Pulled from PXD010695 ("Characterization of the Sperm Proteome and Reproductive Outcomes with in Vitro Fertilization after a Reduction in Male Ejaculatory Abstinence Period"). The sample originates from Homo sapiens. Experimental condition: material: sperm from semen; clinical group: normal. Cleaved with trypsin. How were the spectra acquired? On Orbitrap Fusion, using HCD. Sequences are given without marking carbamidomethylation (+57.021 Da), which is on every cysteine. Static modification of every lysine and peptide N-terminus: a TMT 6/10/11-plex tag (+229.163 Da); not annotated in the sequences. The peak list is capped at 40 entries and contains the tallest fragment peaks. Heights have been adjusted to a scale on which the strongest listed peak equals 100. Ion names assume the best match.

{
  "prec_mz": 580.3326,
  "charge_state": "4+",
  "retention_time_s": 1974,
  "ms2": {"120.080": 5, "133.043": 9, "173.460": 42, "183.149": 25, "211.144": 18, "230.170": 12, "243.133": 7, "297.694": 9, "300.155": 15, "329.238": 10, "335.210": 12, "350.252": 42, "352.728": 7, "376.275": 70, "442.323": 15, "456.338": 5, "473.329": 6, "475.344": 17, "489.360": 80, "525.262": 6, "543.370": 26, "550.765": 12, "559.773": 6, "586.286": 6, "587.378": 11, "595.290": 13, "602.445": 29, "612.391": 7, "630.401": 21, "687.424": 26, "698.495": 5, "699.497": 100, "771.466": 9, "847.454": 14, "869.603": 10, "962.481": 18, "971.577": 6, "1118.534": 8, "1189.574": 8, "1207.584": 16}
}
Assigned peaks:
y1 +K	376.275
y2 +I	489.360
y3 +L	602.445
y4 +P	699.497
y4^2+	350.252
y6 +GL	869.603
b1 +V	329.238
b2 +L	442.323
b3 +T	543.370
b4 +S	630.401
b5 +G	687.424
b6 +C	847.454
b7 +D	962.481
b10 +SSA	1207.584
b4-H2O	612.391
b9-H2O	1118.534
b10-H2O	1189.574
internal-LP-CO	183.149
internal-LP	211.144
internal-LE	243.133
internal-LEG	300.155
imm C(cam)	133.043
cleaved tag	230.170
Assignment: VLTSGCDSSALEGLPLIK (prob. 99%)
Modifications: only the fixed ones | Formula: C96[13C]8H178N22[15N]2O32S | Explained intensity: 77% | Bond coverage: 13 of 17 | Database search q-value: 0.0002 | Protein match: Copper homeostasis protein cutC homolog (CUTC, Q9NTM9) | Protein positions: 169-186 | Species: Homo sapiens | Measured neutral mass: 2317.301 Da | Stretches of unproven order: S8-A10, L11-E12, G13-L14